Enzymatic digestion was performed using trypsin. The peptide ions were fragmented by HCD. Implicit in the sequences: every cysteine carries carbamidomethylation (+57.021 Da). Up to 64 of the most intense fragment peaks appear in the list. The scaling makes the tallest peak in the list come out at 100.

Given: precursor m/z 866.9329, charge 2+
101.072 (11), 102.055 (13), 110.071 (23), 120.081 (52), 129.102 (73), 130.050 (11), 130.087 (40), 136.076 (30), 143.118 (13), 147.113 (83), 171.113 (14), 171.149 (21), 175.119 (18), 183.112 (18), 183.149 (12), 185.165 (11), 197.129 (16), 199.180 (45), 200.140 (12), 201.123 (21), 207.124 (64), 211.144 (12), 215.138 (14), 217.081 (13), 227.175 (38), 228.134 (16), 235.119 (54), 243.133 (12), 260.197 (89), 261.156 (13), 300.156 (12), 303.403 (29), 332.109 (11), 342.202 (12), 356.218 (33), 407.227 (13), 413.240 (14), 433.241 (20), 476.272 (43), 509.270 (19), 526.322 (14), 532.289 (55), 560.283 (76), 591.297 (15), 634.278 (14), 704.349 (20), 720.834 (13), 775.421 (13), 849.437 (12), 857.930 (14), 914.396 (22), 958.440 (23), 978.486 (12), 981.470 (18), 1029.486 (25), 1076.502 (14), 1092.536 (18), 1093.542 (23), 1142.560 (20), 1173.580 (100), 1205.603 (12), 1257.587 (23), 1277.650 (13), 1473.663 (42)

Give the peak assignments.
{"147.113": "y1", "260.197": "y2", "476.272": "y4", "591.297": "y5", "775.421": "y7", "1173.580": "y10", "704.349": "y12^2", "560.283": "b5", "958.440": "b8", "1029.486": "b9", "1142.560": "b10", "1257.587": "b11", "1473.663": "b13", "129.102": "y1-H2O", "130.087": "y1-NH3", "197.129": "a2", "532.289": "a5", "857.930": "p-H2O^2", "300.156": "internal-DAL", "332.109": "internal-DTD", "101.072": "imm(Q)", "110.071": "imm(H)"}

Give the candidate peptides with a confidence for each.
[Gln->pyro-Glu]-QLTPHPWDALDTDLK
Est. probability: 0.99
Likely interfering peptide: IIEVAINEMTAITGQK, charge 2, m/z 865.97; its peaks: b2 227.175, b3 356.218, y4 433.241, b5 526.322, y10 1092.536